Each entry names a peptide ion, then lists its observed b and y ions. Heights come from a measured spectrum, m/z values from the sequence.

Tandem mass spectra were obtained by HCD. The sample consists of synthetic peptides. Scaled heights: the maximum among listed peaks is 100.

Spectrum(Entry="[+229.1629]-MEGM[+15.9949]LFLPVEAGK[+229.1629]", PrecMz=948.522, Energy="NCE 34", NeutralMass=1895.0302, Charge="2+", peak_list={361.211: (24, "b1"), 376.276: (16, "y1"), 433.297: (27, "y2"), 490.253: (31, "b2"), 504.334: (36, "y3"), 547.275: (10, "b3"), 633.377: (19, "y4"), 675.389: (1, "y10++"), 694.310: (10, "b4"), 732.445: (3, "y5"), 807.394: (11, "b5"), 829.498: (100, "y6"), 942.582: (21, "y7"), 954.463: (18, "b6"), 1067.547: (18, "b7"), 1089.651: (11, "y8"), 1202.735: (5, "y9"), 1263.668: (1, "b9"), 1392.710: (1, "b10"), 1406.792: (1, "y11")})

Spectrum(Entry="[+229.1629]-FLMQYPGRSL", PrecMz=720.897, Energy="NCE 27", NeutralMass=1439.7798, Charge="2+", peak_list={219.134: (11, "y2"), 377.239: (59, "b1"), 490.323: (49, "b2"), 529.309: (36, "y5"), 611.834: (100, "b8++"), 621.363: (30, "b3"), 655.350: (44, "b9++"), 692.373: (42, "y6"), 749.422: (57, "b4"), 820.431: (29, "y7"), 912.485: (93, "b5"), 951.472: (33, "y8"), 1064.556: (37, "y9")})

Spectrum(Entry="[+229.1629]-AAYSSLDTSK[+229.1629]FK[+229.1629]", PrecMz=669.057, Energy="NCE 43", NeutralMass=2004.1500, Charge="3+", peak_list={301.207: (100, "b1"), 372.244: (96, "b2"), 376.276: (56, "y1"), 440.805: (5, "y3++"), 484.321: (7, "y4++"), 523.344: (46, "y2"), 534.845: (45, "y5++"), 535.308: (41, "b3"), 592.358: (7, "y6++"), 622.340: (30, "b4"), 648.900: (3, "y7++"), 692.416: (7, "y8++"), 709.372: (27, "b5"), 735.932: (7, "y9++"), 741.914: (3, "b10++"), 815.448: (2, "b11++"), 817.464: (5, "y10++"), 822.456: (8, "b6"), 852.982: (5, "y11++"), 880.602: (5, "y3"), 937.483: (31, "b7"), 967.634: (5, "y4"), 1038.531: (4, "b8"), 1068.682: (5, "y5"), 1125.562: (4, "b9"), 1183.709: (5, "y6"), 1470.857: (2, "y9")})

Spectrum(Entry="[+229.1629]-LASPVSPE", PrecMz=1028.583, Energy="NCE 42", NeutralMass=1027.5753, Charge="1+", peak_list={148.060: (2, "y1"), 245.113: (35, "y2"), 332.145: (9, "y3"), 343.254: (100, "b1"), 414.291: (91, "b2"), 501.323: (63, "b3"), 598.376: (5, "b4"), 697.445: (7, "b5"), 784.477: (2, "b6")})

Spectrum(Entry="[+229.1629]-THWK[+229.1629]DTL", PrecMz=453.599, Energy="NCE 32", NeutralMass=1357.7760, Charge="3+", peak_list={132.102: (6, "y1"), 233.150: (12, "y2"), 234.642: (24, "b2++"), 327.682: (22, "b3++"), 331.218: (20, "b1"), 446.260: (4, "y5++"), 468.277: (100, "b2"), 506.311: (44, "b4++"), 514.790: (4, "y6++"), 563.824: (46, "b5++"), 614.348: (8, "b6++"), 654.356: (2, "b3"), 705.434: (28, "y4"), 891.514: (12, "y5")})